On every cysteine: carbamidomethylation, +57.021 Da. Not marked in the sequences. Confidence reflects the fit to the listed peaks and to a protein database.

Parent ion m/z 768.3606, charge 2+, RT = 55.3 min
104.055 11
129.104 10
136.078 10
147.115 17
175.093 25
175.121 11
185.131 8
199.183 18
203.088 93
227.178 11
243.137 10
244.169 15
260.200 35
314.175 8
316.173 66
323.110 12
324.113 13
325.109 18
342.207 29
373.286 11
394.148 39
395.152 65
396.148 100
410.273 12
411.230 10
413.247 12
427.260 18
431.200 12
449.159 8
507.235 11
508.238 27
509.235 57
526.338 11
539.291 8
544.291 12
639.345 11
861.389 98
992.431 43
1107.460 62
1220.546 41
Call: MAILDMPEEMAER (0.99)
Calculated mass: 1534.6830 Da | Mass error: +15.4 ppm | Matched intensity: 51% | Neutral mass: 1534.707 Da
Identified fragments: 861.389 [y7]; 203.088 [b2]; 316.173 [b3]; 1107.460 [y9]; 992.431 [y8]; 1220.546 [y10]; 342.207 [internal-ILD]; 175.093 [a2]; 199.183 [internal-IL-28]; 431.200 [y7^2]; 413.247 [internal-AILD]; 544.291 [b5]; 104.055 [immonium M]; 175.121 [y1]; 227.178 [internal-IL]; 185.131 [internal-AI]

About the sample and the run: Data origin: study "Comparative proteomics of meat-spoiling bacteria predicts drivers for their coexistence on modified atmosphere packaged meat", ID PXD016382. Sample conditions: material: bacterial cells; medium: meat simulation medium; time: exponential growth phase. Digestion enzyme: trypsin. Acquisition: HCD on Q Exactive HF-X.